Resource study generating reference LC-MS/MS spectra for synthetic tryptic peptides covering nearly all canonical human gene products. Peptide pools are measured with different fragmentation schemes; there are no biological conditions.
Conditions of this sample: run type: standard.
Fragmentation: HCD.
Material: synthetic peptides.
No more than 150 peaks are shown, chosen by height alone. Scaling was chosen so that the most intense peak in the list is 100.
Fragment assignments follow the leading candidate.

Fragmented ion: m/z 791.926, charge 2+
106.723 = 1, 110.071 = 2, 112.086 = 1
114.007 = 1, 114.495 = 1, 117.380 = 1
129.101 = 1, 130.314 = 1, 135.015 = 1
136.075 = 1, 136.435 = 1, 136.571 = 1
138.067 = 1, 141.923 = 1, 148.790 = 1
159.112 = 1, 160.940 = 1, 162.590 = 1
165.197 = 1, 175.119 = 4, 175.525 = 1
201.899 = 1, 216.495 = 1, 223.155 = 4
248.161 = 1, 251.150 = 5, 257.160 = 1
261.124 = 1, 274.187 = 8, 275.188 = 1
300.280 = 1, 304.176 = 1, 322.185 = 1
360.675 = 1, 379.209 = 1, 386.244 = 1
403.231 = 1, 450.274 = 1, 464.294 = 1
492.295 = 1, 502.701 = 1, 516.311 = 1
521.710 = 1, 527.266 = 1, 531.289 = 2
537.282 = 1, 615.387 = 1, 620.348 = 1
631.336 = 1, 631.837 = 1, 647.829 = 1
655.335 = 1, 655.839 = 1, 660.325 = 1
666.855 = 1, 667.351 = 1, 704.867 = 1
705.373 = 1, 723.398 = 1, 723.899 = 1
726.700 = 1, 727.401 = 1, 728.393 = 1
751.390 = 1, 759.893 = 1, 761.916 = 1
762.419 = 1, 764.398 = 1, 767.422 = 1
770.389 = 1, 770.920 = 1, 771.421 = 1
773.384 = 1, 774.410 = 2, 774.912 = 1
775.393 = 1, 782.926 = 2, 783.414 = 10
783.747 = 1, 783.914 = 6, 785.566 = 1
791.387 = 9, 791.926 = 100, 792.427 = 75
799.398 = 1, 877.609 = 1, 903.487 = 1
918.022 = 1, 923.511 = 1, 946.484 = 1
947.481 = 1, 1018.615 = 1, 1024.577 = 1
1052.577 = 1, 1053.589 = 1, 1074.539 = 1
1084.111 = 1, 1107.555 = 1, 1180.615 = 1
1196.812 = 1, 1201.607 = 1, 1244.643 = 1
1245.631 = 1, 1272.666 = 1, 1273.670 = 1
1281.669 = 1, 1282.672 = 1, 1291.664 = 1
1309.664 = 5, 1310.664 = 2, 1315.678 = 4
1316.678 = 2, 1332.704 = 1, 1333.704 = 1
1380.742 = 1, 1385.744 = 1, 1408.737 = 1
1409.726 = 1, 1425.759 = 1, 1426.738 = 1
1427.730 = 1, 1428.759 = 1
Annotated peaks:
175.119 → y1 +R
274.187 → y2 +V
403.231 → y3 +E
531.289 → y4 +Q
660.325 → y5 +E
631.336 → y10 2+
1332.704 → y11 +A
666.855 → y11 2+
723.398 → y12 2+ +L
251.150 → b2 +HL
322.185 → b3 +A
379.209 → b4 +G
492.295 → b5 +L
620.348 → b6 +Q
767.422 → b7 +F
923.511 → b8 +R
1052.577 → b9 +E
1180.615 → b10 +Q
1309.664 → b11 +E
655.335 → b11 2+
1408.737 → b12 +V
704.867 → b12 2+
257.160 → y2-NH3
799.398 → y6-NH3
946.484 → y7-NH3
1074.539 → y8-NH3
537.282 → y8-H2O 2+
1244.643 → y10-NH3
1315.678 → y11-NH3
1428.759 → y12-NH3
304.176 → b3-H2O
1291.664 → b11-H2O
223.155 → a2
464.294 → a5
1281.669 → a11
1380.742 → a12
782.926 → p-H2O 2+
783.414 → p-NH3 2+
791.926 → p 2+
110.071 → immonium H
112.086 → immonium R-NH3
275.188 → y2 13C
631.837 → y10 2+ 13C
655.839 → b11 2+ 13C
667.351 → y11 2+ 13C
705.373 → b12 2+ 13C
723.899 → y12 2+ 13C
783.914 → p-NH3 2+ 13C
792.427 → p 2+ 13C
1053.589 → b9 13C
1282.672 → a11 13C
1310.664 → b11 13C
1316.678 → y11-NH3 13C
1333.704 → y11 13C
Call: HLAGLQFREQEVR
Probability: 0.99
Modifications: none | Calculated mass: 1581.8376 Da | Matched intensity: 87% | Bond coverage: 12 of 12 | Precursor neutral mass: 1581.837 Da